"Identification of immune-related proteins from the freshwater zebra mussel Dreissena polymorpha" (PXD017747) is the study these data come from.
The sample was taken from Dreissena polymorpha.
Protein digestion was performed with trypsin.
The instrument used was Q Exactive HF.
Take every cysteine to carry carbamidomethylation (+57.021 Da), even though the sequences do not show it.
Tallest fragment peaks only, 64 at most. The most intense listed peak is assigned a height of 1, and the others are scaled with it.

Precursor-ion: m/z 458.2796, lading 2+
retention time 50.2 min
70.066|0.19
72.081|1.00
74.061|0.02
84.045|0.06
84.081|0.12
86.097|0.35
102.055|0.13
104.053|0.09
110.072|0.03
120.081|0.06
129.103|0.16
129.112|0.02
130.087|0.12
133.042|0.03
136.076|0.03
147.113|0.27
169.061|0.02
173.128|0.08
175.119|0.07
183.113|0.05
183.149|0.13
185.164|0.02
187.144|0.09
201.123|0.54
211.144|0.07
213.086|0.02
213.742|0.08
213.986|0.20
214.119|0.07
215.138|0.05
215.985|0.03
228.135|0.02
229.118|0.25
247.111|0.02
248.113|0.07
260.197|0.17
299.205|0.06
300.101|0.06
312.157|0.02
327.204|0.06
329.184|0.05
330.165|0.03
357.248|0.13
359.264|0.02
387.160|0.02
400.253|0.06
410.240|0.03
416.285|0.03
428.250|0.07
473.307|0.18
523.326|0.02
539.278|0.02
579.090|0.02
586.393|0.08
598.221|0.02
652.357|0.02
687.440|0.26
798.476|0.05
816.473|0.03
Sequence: VETLGGVLK
Certainty: high
Formula: C41H74N10O13
Theoretical neutral mass: 914.5437 Da
Precursor mass error: +1.1 ppm
Explained intensity: 70%
Bond coverage: 8 of 8
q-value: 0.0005
Source protein: Sushi, von Willebrand factor type A, EGF and pentraxin domain-containing protein 1 (DPMN_082738, A0A9D3Y9T2)
Stretches of unproven order: none
Fragment matches:
ion	m/z
imm(V)	72.081
a2	201.123
imm(L/I)	86.097
y1	147.113
y7	687.440
b2	229.118
y5	473.307
y2	260.197
y1-H2O	129.103
imm(E)	102.055
imm(K-NH3)	84.081
y1-NH3	130.087
internal TL-CO	187.144
y6	586.393
internal GGV	214.119
imm(E-H2O)	84.045
internal LGGV	327.204
internal TL	215.138
internal TLGG	329.184
y8-H2O	798.476
y4	416.285
y8	816.473
b3	330.165
b6-H2O	539.278
internal LGG	228.135
y3	359.264
b3-H2O	312.157
imm(T)	74.061